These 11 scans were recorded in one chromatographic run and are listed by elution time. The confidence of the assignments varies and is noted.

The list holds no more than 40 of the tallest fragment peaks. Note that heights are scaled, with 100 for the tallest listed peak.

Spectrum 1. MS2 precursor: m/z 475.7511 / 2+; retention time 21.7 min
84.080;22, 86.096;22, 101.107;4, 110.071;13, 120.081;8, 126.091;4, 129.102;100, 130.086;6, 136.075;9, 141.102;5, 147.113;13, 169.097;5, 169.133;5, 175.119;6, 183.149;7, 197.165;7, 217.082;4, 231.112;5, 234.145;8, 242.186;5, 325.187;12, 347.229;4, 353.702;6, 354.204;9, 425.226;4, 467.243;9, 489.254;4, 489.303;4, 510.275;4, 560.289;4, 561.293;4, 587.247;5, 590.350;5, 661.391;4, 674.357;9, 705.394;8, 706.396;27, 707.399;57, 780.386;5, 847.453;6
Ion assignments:
- 84.080: imm. K-NH3
- 86.096: imm. L/I
- 101.107: imm. K
- 120.081: imm. F
- 129.102: y1-H2O
- 130.086: y1-NH3
- 147.113: y1
- 234.145: y2
- 347.229: y3
- 467.243: prec-NH3²⁺
- 587.247: b5-NH3
- 780.386: y7
Potential peptides:
1) (ac)-KGFNDISK, 0.55
2) K(ac)GFNDISK, 0.15

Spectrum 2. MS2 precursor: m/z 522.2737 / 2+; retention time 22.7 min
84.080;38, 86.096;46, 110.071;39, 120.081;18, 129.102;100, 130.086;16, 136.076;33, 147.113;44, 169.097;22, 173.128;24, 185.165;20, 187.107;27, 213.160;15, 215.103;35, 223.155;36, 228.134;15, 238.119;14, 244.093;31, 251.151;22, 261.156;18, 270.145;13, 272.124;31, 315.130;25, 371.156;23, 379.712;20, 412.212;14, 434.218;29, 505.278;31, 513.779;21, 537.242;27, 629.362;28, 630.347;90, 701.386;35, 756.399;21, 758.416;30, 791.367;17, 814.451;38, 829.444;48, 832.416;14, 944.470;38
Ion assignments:
- 84.080: imm. K-NH3
- 86.096: imm. L/I
- 129.102: y1-H2O
- 130.086: y1-NH3
- 147.113: y1
- 187.107: a2
- 215.103: b2
- 244.093: DGA internal
- 270.145: APT internal
- 272.124: b3
- 315.130: DGAA internal
- 371.156: PTGN(deam) internal
- 630.347: y6
- 701.386: y7
- 829.444: y9
- 944.470: y10
Potential peptides:
1) VDGAAPTGN(deam)IK, 0.80

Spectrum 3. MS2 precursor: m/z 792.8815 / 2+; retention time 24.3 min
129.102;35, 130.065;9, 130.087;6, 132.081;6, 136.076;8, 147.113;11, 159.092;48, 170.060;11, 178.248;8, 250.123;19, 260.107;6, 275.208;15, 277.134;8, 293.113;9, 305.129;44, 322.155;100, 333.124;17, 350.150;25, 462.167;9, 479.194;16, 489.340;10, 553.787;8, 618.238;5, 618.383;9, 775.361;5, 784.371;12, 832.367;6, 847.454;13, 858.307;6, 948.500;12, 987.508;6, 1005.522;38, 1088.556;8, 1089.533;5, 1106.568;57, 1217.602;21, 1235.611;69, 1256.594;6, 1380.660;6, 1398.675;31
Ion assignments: none made
Potential peptides: unidentified

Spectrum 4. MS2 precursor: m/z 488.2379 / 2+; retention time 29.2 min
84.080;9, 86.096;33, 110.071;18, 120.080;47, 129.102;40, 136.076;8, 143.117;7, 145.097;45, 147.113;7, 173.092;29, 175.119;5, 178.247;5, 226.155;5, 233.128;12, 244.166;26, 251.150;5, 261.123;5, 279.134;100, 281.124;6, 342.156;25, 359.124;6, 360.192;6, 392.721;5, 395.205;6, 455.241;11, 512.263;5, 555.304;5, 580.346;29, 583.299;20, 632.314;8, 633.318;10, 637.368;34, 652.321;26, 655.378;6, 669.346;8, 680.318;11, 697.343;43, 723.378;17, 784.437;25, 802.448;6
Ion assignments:
- 86.096: imm. L/I
- 110.071: imm. H
- 120.080: imm. F
- 136.076: imm. Y
- 251.150: HL internal
- 261.123: y2-H2O
- 279.134: y2
- 342.156: b3
- 455.241: b4
- 512.263: b5
- 555.304: a6
- 583.299: b6
- 669.346: a7
- 680.318: b7-NH3
- 697.343: b7
Potential peptides:
1) FGHLGANPY, 0.99
Elemental formula: C46H62N12O12
Theoretical neutral mass: 974.4610 Da
Cleavages seen: 5 of 8
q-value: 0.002

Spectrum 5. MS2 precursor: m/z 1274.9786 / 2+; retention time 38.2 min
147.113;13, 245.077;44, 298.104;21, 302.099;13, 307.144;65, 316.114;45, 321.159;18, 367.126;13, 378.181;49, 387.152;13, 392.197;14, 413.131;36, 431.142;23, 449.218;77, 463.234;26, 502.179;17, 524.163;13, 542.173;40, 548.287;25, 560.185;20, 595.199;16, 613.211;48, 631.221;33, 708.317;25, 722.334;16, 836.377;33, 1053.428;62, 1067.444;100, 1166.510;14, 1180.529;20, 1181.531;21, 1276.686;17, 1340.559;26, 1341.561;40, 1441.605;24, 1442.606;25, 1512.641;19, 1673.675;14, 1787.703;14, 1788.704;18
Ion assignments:
- 147.113: y1
- 245.077: b2
- 298.104: b3-H2O
- 302.099: DAD internal
- 307.144: y2
- 316.114: b3
- 378.181: y3
- 387.152: ADEA internal
- 413.131: b4-H2O
- 431.142: b4
- 449.218: y4
- 542.173: b5-H2O
- 548.287: y5
- 560.185: b5
- 613.211: b6-H2O
- 631.221: b6
- 708.317: y6
- 836.377: y8
- 1067.444: y10
- 1180.529: y11
- 1181.531: y11 M+1
- 1340.559: y12
- 1341.561: y12 M+1
- 1441.605: y13
- 1442.606: y13 M+1
- 1512.641: y14
- 1787.703: y16
- 1788.704: y16 M+1
Potential peptides:
1) EDADEAMDC(cam)ATC(cam)IGC(pam)GAC(cam)VAAC(cam)K, 0.75

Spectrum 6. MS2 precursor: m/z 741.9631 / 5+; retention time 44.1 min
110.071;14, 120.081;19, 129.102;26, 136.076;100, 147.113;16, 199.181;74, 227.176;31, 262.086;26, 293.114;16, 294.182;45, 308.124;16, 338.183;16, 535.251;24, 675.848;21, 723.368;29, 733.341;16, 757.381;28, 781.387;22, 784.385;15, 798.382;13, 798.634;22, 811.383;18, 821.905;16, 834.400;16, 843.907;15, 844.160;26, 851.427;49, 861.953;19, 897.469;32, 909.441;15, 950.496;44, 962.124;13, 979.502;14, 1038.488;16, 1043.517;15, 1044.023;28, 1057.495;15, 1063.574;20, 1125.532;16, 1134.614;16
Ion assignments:
- 110.071: imm. H
- 120.081: imm. F
- 129.102: y1-H2O
- 136.076: imm. Y
- 147.113: y1
- 199.181: a2
- 227.176: b2
- 293.114: YE internal
- 294.182: y2
- 675.848: y12²⁺
- 723.368: y6
- 757.381: y13²⁺
- 821.905: y14²⁺
- 834.400: y7-NH3
- 851.427: y7
- 950.496: y8
- 1063.574: y9
- 1134.614: y10
Potential peptides:
1) LLIC(cam)HGIADDNVH(ox)IQNAYEYSEALVQADKDFK, 0.15
2) LLIC(cam)H(ox)GIADDNVHIQNAYEYSEALVQADKDFK, 0.15

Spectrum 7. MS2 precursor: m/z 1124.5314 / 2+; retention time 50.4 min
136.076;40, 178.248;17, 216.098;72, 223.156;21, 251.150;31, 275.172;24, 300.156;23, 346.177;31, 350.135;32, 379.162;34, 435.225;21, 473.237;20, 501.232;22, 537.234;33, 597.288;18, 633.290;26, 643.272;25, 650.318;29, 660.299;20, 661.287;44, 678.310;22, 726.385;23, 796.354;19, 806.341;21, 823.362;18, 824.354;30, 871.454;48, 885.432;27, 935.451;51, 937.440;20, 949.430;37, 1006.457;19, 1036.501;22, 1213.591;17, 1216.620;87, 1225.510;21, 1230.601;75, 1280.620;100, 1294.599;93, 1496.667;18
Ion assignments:
- 136.076: imm. Y
- 216.098: b2
- 275.172: y3
- 300.156: EGL internal
- 346.177: PFT internal
- 350.135: YEG internal
- 379.162: b3
- 473.237: y5-CH4SO
- 537.234: y5
- 633.290: y6-NH3
- 650.318: y6
- 660.299: b6-H2O
- 661.287: b6-NH3
- 678.310: b6
- 823.362: b7-H2O
- 824.354: b7-NH3
- 885.432: y9-CH4SO
- 935.451: y17²⁺
- 937.440: b8-NH3
- 949.430: y9
- 1230.601: y12-CH4SO
- 1294.599: y12
Potential peptides:
1) TNYEGLYIPFTPSS(fo)IM(ox)DGAK, 0.20
2) TNYEGLYIPFTPS(fo)SIM(ox)DGAK, 0.20

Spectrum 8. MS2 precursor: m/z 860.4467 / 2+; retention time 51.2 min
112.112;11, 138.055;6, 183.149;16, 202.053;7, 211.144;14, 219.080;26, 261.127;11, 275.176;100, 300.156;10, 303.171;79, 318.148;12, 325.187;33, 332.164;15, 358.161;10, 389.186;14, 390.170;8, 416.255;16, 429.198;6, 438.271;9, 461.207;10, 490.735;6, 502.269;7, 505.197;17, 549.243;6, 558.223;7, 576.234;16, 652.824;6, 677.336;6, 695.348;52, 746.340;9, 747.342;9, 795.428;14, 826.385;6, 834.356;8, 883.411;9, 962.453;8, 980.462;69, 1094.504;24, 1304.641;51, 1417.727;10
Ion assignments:
- 183.149: LP-CO internal
- 211.144: LP internal
- 275.176: a2
- 303.171: b2
- 325.187: PIN internal
- 416.255: b3
- 438.271: LPIN internal
- 490.735: y9²⁺
- 549.243: PQDAH internal
- 652.824: y12²⁺
- 677.336: y6-H2O
- 695.348: y6
- 826.385: y7
- 883.411: y8
- 962.453: y9-H2O
- 980.462: y9
- 1094.504: y10
- 1304.641: y12
- 1417.727: y13
Potential peptides:
1) (+26)-YILPINPGMPQDAHK, 0.85
Theoretical neutral mass: 1718.8814 Da
Cleavages seen: 7 of 14
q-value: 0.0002

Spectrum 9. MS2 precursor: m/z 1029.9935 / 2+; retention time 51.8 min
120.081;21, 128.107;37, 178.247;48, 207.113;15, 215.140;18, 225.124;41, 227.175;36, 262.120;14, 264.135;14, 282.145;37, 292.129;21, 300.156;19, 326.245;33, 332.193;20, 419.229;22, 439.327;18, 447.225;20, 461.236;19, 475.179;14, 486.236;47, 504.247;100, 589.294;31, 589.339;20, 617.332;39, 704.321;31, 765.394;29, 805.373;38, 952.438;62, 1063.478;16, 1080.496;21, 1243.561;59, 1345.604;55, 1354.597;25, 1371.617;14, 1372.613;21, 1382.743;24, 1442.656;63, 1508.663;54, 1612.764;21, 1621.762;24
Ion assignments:
- 120.081: imm. F
- 128.107: a1
- 215.140: a2
- 225.124: b2-H2O
- 262.120: GFG internal
- 264.135: QY-CO internal
- 282.145: b3-H2O
- 292.129: QY internal
- 300.156: b3
- 332.193: y3
- 419.229: a4
- 447.225: b4
- 461.236: y4
- 486.236: b5-H2O
- 504.247: b5
- 589.294: y5
- 589.339: a6
- 617.332: b6
- 704.321: y6
- 805.373: y7
- 952.438: y8
- 1063.478: y9-NH3
- 1080.496: y9
- 1243.561: y10
- 1354.597: y11-NH3
- 1371.617: y11
- 1372.613: y11 M+1
- 1442.656: y12
- 1612.764: y14
Potential peptides:
1) (ac)-LSGFGIAQYQFTDQENAK, 0.85
Elemental formula: C92H135N23O31
Theoretical neutral mass: 2057.9694 Da
Cleavages seen: 13 of 17
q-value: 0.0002

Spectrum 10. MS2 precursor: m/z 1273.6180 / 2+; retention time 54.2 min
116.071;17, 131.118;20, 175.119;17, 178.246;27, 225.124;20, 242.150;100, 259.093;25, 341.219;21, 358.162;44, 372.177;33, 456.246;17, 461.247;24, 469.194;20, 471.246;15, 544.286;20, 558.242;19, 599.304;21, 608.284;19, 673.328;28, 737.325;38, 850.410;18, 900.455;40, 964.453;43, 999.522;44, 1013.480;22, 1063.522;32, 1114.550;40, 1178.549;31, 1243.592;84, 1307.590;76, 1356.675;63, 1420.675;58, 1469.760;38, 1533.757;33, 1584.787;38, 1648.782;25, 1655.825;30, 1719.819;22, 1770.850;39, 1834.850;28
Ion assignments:
- 175.119: y1
- 225.124: b2-NH3
- 242.150: b2
- 259.093: DE(me) internal
- 341.219: b3
- 358.162: VDE(me) internal
- 372.177: DE(me)L internal
- 456.246: b4
- 461.247: y4
- 471.246: VDE(me)L internal
- 544.286: y5-CH4SO
- 599.304: b5
- 608.284: y5
- 673.328: y6-CH4SO
- 737.325: y6
- 850.410: y7
- 900.455: y8-CH4SO
- 964.453: y8
- 999.522: y9-CH4SO
- 1013.480: b9
- 1063.522: y9
- 1114.550: y10-CH4SO
- 1178.549: y10
- 1243.592: y11-CH4SO
- 1307.590: y11
- 1356.675: y12-CH4SO
- 1420.675: y12
- 1469.760: y13-CH4SO
- 1533.757: y13
- 1584.787: y14-CH4SO
- 1648.782: y14
- 1655.825: y15-CH4SO
- 1719.819: y15
- 1770.850: y16-CH4SO
- 1834.850: y16
Potential peptides:
1) LQVDE(me)LDADLIEDVNIEM(ox)SQAR, 0.90
Elemental formula: C106H176N28O42S
Theoretical neutral mass: 2545.2218 Da
Cleavages seen: 18 of 21
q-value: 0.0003

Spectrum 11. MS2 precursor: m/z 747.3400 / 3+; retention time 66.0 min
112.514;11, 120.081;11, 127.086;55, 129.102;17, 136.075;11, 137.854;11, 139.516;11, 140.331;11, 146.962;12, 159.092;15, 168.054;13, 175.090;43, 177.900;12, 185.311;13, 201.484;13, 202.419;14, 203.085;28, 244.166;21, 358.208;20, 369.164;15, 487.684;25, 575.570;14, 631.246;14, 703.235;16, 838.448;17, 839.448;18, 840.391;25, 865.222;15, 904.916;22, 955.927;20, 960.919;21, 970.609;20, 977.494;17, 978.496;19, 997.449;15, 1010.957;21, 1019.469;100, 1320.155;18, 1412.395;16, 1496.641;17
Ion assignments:
- 120.081: imm. F
- 129.102: y1-H2O
- 136.075: imm. Y
- 159.092: imm. W
- 175.090: a2
- 203.085: b2
- 244.166: y2
- 358.208: y3
- 838.448: y7
- 839.448: y7 M+1
- 840.391: y13²⁺
- 904.916: y14²⁺
- 1010.957: y16-NH3²⁺
- 1019.469: y16²⁺
Potential peptides:
1) AMTQEFIDEWLGYFINPK, carrying a calcium ion in place of two protons (+37.947 Da) at an undetermined site, 0.40

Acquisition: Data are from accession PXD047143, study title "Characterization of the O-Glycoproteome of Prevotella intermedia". Sample species: Prevotella intermedia ATCC 25611 = DSM 20706. Recorded for this sample: strain: ATCC 25611. Enzymatic digestion was performed using trypsin. Acquisition instrument: Orbitrap Fusion Lumos.